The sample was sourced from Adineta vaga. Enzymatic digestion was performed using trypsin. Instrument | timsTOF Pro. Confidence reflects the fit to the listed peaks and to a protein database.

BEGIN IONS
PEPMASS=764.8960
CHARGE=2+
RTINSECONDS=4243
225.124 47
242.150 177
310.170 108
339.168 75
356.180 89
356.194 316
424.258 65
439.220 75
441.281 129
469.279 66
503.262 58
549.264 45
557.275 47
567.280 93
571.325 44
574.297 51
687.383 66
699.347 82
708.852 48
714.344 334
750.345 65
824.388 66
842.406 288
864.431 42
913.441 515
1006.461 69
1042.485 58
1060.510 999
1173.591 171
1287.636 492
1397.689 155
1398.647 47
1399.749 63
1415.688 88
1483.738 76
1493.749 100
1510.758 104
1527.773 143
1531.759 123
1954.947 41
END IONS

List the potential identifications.
LQNIFAQFQEYK (confident, 99%)

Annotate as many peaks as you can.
{"b2-NH3": 225.12, "b2": 242.15, "y2": 310.17, "b3-NH3": 339.17, "b3": 356.19, "y3": 439.22, "a4": 441.28, "b4": 469.28, "internal QNIF": 503.26, "y4-H2O": 549.26, "y4": 567.28, "b6": 687.38, "y11-H2O^2+": 699.35, "y5": 714.34, "y6-H2O": 824.39, "y6": 842.41, "y7": 913.44, "y8-H2O": 1042.49, "y8": 1060.51, "y9": 1173.59, "y10": 1287.64, "y11-H2O": 1397.69, "y11-NH3": 1398.65, "y11": 1415.69}

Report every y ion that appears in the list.
y2, y3, y4, y5, y6, y7, y8, y9, y10 and y11.